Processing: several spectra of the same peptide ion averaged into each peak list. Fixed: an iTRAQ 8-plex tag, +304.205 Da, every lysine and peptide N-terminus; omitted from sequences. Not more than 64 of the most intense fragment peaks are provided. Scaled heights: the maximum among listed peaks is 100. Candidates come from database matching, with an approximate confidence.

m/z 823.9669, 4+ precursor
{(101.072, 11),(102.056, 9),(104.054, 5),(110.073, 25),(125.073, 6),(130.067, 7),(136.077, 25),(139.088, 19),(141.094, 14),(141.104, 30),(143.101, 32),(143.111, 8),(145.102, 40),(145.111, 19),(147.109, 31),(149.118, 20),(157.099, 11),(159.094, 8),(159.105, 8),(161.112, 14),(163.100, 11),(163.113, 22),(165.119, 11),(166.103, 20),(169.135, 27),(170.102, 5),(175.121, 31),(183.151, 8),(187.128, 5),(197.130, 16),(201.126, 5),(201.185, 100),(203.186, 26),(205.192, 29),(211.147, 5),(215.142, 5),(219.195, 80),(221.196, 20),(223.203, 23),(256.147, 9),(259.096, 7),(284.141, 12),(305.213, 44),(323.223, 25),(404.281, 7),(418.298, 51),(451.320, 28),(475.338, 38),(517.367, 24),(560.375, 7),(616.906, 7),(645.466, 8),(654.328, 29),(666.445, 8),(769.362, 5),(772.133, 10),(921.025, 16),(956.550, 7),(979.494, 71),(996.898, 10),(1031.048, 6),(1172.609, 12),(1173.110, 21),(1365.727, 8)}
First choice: LVKPWVGGYTGKDPLDNTYTR - strong
Share of listed intensity explained: 31% | Bonds covered: 9 of 20 | Order not fixed by the main ion series: P4-W5, G7-D13, P14-L15, N17-T20
What each peak is:
- imm Y, 136.08
- imm W, 159.09
- y1, 175.12
- tag ion, 305.21
- b1, 418.30
- b3²⁺, 475.34
- b2, 517.37
- b5²⁺, 616.91
- y5, 654.33
- b6²⁺, 666.45
- y6, 769.36
- b13³⁺, 772.13
- y8, 979.49
- y16²⁺, 1031.05
- y18²⁺, 1172.61
- y18²⁺ iso1, 1173.11

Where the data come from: In terms of species, the sample is from Escherichia coli. The fragments were produced by HCD.